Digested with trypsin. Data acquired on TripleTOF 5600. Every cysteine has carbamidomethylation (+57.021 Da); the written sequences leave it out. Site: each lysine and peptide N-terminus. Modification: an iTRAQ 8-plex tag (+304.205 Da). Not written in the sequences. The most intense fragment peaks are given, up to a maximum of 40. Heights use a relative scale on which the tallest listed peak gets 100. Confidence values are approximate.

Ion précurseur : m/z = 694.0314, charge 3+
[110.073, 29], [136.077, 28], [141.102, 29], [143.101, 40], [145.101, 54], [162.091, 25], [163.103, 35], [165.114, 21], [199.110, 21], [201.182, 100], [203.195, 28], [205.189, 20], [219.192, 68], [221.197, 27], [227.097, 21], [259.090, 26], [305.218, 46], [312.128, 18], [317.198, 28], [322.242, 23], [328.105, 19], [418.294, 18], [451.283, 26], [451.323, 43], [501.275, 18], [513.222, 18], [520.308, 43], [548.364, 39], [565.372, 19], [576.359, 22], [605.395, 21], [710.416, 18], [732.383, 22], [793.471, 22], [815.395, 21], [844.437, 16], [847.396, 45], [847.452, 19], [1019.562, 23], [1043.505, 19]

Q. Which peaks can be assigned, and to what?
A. y1 = 451.32; y2 = 565.37; y4 = 793.47; y6 = 1019.56; b2 = 520.31; b4 = 732.38; b5 = 847.40; y6-H2O²⁺ = 501.28

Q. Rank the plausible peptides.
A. TNPDDLTPEEVNK (0.99)

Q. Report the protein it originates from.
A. Formate--tetrahydrofolate ligase (Ahy_A09g041768, A0A445BDW2), residues 206 to 218; it is shared, with other genes numbering 2.

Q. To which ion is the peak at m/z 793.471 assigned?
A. The m/z 793.471 peak is y4, meaning the last 4 residues (EVNK), charge 1+.

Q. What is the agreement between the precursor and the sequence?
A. The calculated m/z is 694.0388, so the error is -10.6 ppm.

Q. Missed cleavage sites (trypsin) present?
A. No site was missed.